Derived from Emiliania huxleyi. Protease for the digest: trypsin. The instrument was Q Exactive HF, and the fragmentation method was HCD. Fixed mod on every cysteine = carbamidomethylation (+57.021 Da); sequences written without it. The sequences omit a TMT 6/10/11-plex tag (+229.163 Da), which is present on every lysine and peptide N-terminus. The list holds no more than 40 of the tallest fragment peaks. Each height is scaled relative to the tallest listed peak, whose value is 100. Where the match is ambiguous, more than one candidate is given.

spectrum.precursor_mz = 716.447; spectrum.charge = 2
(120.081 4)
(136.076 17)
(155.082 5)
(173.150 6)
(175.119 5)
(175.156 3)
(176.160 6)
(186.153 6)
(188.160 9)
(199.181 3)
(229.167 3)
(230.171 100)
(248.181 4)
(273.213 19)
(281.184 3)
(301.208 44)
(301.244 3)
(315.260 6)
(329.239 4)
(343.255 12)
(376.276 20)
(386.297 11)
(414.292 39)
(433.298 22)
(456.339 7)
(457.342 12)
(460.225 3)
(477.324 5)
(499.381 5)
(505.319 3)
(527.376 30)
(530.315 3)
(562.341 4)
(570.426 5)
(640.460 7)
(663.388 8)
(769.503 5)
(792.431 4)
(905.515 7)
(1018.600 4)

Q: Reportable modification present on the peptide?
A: No, none to report.

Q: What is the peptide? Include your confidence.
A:
  ALLIETEGK (confidence 99%)

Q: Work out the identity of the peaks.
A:
| m/z | ion |
|---|---|
| 230.17 | whole tag |
| 273.21 | a1 |
| 301.21 | b1 |
| 376.28 | y1 |
| 386.30 | a2 |
| 414.29 | b2 |
| 433.30 | y2 |
| 499.38 | a3 |
| 527.38 | b3 |
| 562.34 | y3 |
| 640.46 | b4 |
| 663.39 | y4 |
| 769.50 | b5 |
| 792.43 | y5 |
| 905.52 | y6 |
| 1018.60 | y7 |